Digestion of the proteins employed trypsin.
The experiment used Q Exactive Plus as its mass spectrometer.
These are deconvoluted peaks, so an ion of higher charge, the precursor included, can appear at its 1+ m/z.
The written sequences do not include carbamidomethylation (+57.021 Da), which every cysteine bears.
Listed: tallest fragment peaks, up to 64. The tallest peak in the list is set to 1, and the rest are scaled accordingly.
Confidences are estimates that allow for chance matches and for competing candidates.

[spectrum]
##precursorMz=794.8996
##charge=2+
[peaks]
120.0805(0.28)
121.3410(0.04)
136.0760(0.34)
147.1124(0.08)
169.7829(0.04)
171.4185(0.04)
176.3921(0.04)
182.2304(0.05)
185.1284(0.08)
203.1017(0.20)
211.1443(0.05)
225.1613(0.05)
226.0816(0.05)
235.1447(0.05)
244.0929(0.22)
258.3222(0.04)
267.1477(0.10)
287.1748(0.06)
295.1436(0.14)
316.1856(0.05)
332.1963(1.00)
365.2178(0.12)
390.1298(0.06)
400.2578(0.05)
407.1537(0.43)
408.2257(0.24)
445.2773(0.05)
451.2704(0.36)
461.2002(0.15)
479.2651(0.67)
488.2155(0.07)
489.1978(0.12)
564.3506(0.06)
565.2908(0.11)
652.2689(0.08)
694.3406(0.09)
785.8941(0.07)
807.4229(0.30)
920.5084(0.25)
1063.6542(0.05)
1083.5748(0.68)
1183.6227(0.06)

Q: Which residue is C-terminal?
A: K, that is, lysine.

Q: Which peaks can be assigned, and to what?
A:
  120.08 imm. F
  136.08 imm. Y
  147.11 y1
  226.08 b2-H2O
  244.09 b2
  365.22 y3
  390.13 b3-NH3
  407.15 b3
  488.22 b4-H2O
  489.20 b4-NH3
  565.29 y5
  694.34 y6
  785.89 prec-H2O++
  807.42 y7
  920.51 y8
  1083.57 y9

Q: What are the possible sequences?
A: QDYVYLLEEAFAK, probability 99%

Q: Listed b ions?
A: b2 and b3.

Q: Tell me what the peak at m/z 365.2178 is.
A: m/z 365.2178 represents y3, namely the last 3 residues (FAK), charge 1+.

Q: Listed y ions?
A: y1, y3, y5, y6, y7, y8 and y9.